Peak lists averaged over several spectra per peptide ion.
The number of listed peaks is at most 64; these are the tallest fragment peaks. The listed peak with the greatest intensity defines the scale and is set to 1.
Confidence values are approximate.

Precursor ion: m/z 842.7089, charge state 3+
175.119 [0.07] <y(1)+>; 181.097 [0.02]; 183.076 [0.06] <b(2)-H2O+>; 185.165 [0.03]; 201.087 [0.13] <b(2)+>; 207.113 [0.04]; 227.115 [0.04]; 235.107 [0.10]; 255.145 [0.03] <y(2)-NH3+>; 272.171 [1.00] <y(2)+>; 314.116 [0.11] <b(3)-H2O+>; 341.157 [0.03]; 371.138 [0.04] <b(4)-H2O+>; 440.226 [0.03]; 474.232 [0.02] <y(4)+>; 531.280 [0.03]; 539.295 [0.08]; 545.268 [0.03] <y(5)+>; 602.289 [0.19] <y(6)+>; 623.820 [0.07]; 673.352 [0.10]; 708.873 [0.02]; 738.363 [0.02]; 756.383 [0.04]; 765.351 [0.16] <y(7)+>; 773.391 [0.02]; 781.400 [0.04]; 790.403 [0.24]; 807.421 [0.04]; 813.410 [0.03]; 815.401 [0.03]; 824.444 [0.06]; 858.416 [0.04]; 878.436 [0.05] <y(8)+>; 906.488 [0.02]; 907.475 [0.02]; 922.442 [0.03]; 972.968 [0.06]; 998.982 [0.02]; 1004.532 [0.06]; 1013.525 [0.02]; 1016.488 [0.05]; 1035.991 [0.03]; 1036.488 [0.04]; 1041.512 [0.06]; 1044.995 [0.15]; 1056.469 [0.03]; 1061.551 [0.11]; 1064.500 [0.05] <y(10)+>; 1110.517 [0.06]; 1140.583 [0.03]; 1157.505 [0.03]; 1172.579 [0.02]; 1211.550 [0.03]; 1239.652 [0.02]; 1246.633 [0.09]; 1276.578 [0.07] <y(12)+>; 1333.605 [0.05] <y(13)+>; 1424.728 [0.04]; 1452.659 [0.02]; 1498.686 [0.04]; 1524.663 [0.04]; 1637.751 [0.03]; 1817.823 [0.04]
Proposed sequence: EAMGSTQS(+42.01)IM(+15.99)VGPDGELYGASDPR
How sure: 90%
Other candidates: none found
Mods: acetylation on S8 and oxidation on M10 | Formula: C104H164N28O41S2 | Theoretical neutral mass: 2525.1050 Da | Explained intensity: 47% | Backbone bonds with an ion: 11 of 23

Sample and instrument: Sample species: Escherichia coli. Fragmented using HCD.